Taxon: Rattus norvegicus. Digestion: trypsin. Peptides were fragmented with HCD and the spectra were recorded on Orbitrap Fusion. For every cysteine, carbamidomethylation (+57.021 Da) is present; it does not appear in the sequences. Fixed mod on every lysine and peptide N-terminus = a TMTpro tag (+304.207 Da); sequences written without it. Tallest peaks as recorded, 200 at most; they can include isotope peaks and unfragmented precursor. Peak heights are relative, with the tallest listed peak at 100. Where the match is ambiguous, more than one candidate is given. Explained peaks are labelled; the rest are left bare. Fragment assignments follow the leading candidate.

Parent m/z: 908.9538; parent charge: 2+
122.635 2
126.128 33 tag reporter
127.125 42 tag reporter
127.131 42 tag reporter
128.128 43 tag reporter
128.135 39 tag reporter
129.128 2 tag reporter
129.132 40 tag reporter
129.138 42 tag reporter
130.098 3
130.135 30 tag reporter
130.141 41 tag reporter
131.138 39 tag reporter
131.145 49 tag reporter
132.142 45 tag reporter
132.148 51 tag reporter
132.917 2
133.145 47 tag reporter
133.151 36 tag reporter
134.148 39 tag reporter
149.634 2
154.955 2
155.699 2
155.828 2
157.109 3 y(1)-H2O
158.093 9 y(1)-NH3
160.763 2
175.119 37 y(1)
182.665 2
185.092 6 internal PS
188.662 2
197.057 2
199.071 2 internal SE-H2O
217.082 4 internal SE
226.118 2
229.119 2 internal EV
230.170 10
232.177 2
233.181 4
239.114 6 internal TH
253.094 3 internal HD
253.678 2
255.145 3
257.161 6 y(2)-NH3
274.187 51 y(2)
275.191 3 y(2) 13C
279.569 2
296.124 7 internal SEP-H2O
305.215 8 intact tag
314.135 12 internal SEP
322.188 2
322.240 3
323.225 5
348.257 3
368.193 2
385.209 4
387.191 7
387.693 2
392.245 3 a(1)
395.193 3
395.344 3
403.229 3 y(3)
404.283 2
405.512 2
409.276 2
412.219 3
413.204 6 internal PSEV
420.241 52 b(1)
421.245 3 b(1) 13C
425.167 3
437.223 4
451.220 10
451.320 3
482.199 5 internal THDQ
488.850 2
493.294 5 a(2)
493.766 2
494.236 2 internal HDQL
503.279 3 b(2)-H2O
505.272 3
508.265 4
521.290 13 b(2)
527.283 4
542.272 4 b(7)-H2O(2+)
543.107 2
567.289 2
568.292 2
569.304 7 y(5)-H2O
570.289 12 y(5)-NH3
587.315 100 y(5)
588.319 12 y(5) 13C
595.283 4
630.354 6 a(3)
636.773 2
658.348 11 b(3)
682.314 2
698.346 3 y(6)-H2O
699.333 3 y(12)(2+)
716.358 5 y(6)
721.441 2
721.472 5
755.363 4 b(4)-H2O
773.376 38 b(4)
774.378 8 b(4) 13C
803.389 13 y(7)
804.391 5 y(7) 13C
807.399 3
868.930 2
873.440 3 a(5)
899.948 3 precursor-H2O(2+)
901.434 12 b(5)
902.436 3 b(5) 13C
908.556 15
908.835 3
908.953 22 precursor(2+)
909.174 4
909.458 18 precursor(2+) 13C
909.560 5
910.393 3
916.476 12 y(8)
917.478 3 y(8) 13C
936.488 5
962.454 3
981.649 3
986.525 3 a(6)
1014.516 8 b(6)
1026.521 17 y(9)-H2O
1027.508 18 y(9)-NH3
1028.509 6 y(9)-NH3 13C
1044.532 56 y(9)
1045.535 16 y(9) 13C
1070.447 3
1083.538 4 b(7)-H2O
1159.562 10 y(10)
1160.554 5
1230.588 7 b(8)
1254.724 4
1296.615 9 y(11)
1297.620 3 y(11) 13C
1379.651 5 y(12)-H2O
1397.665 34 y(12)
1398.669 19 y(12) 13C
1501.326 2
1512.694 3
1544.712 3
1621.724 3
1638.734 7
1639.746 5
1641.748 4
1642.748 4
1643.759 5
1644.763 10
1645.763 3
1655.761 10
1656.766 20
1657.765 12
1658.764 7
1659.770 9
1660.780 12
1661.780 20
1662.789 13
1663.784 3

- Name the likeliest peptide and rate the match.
  DTHDQLSEPSEVR
Certainty: 99%
Other possibilities: -

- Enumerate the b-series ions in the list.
  b1, b2, b3, b4, b5, b6 and b8.

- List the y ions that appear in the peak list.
  y1, y2, y3, y5, y6, y7, y8, y9, y10, y11 and y12.

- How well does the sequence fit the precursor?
  m/z calculated: 908.9535. Resulting error: +0.4 ppm.

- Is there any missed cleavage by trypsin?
  Missed sites: 0.